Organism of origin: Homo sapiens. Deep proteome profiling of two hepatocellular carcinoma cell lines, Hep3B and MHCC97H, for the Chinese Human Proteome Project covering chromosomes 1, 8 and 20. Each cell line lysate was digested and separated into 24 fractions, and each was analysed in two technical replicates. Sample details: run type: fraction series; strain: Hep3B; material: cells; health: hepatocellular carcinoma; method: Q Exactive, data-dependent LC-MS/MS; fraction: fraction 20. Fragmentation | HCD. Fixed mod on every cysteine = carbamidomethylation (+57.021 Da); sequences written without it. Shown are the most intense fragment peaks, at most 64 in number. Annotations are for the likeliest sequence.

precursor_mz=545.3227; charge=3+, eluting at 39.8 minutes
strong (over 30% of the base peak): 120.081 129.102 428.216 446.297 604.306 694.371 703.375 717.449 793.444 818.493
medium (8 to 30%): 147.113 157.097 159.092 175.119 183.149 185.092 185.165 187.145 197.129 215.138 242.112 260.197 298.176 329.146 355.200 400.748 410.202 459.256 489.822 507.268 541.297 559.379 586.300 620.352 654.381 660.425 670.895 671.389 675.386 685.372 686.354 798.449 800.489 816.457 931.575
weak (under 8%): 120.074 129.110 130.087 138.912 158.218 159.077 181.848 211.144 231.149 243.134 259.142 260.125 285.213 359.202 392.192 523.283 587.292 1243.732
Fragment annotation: {"147.113": "y1 +K", "260.197": "y2 +L", "446.297": "y4 +SV", "559.379": "y5 +L", "660.425": "y6 +T", "717.449": "y7 +G", "818.493": "y8 +T", "931.575": "y9 +L", "259.142": "b5²⁺", "604.306": "b6 +S", "703.375": "b7 +V", "816.457": "b8 +L", "459.256": "b9²⁺ +T", "129.102": "y1-H2O", "130.087": "y1-NH3", "215.138": "y4-NH3²⁺", "800.489": "y8-H2O", "400.748": "y8-H2O²⁺", "1243.732": "y13-H2O", "670.895": "y14-H2O²⁺", "671.389": "y14-NH3²⁺", "586.300": "b6-H2O", "685.372": "b7-H2O", "686.354": "b7-NH3", "798.449": "b8-H2O", "157.097": "int(PS-CO)", "159.077": "int(TG)", "185.092": "int(PS)", "242.112": "int(PSG)", "260.125": "int(TGT)", "329.146": "int(PSGS)", "428.216": "int(PSGSV)", "541.297": "int(PSGSVL)", "120.081": "Imm-F"}
Possible sequences:
1. KFPSGSVLTGTLSVLK 0.99
Modifications: none | Monoisotopic mass: 1632.9451 Da | Protein's organism: Homo sapiens | Precursor neutral mass: 1632.946 Da